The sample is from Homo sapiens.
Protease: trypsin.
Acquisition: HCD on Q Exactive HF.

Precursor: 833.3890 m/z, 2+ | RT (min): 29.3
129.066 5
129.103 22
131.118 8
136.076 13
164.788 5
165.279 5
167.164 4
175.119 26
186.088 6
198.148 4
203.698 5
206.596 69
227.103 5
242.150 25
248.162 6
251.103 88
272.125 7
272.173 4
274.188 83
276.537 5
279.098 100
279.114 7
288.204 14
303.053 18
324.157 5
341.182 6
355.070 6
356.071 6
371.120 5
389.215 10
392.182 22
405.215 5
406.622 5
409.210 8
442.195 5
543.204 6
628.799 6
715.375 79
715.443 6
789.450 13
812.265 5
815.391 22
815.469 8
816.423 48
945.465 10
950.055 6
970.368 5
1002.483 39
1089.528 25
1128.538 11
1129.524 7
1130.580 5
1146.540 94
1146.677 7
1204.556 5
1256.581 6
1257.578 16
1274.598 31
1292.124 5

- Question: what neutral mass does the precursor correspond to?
  The m/z less the proton mass (1.00728), all multiplied by 2, is 1664.763 Da.

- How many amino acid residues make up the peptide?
  The peptide is 15 residues long.

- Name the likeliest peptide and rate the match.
  DYLQGSGETPQTDVR (99%)

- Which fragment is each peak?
  279.098,b2
1146.540,y11
251.103,a2
274.188,y2
715.375,y6
816.423,y7
1002.483,y9
1274.598,y12
175.119,y1
242.150,internal LQ
1089.528,y10
392.182,b3
1257.578,y12-NH3
136.076,imm(Y)
1128.538,y11-H2O
945.465,y8
389.215,y3
1129.524,y11-NH3
186.088,internal QG
1256.581,y12-H2O
628.799,y12-H2O++
442.195,internal PQTD
405.215,internal YLQ

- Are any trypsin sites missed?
  None were missed.

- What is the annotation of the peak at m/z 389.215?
  It is y3 at m/z 389.215: the last 3 residues (DVR), charge 1+.

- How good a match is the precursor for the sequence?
  The expected m/z is 833.3894, making the error -0.4 ppm.

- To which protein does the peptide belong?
  Neutral alpha-glucosidase AB (GANAB, Q14697), residues 340 to 354.